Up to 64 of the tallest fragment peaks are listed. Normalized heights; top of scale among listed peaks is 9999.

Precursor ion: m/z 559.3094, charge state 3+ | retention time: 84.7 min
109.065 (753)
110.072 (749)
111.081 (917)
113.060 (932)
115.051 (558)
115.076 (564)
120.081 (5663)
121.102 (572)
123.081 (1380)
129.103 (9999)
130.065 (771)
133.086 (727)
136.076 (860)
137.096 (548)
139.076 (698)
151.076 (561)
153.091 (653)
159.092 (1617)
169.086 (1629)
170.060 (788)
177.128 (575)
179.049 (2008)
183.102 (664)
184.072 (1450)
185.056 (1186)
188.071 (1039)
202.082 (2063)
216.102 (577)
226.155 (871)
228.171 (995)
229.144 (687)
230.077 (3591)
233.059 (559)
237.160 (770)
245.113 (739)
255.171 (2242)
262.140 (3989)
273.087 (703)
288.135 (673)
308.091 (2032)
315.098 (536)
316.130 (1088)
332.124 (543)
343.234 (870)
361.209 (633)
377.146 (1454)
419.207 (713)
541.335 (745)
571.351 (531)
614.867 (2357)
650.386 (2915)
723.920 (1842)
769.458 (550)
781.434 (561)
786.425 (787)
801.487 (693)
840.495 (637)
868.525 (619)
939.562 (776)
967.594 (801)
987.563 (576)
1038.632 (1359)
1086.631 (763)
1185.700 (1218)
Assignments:
262.140	y2+ +KD
361.209	y3+ +V
571.351	y10++
614.867	y11++ +S
650.386	y12++ +A
723.920	y13++ +F
781.434	y14++ +D
230.077	b2+ +ND
377.146	b3+ +F
245.113	y2-NH3+
202.082	a2+
120.081	imm(F)
Leading candidate: NDFASAVRILEVVKD (very high, 99%)
Mods: none | Chemical formula: C74H122N20O24 | Precursor error: +7.3 ppm | Intensity explained: 32% | Protein: Cytochrome c oxidase subunit 5A, mitochondrial (Cox5a, P12787) | Location: 96-110 | Protein's organism: Mus musculus | Order taken from the database: A6-V12, K14-D15

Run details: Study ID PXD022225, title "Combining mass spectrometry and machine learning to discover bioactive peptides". The biological source of the sample is Mus musculus. Conditions of this sample: material: brain; strain: C57BL/KS; genotype: Lepr db/+; health: lean control; time: age 15 weeks. No protease was used to prepare these peptides. Spectra were acquired by HCD fragmentation.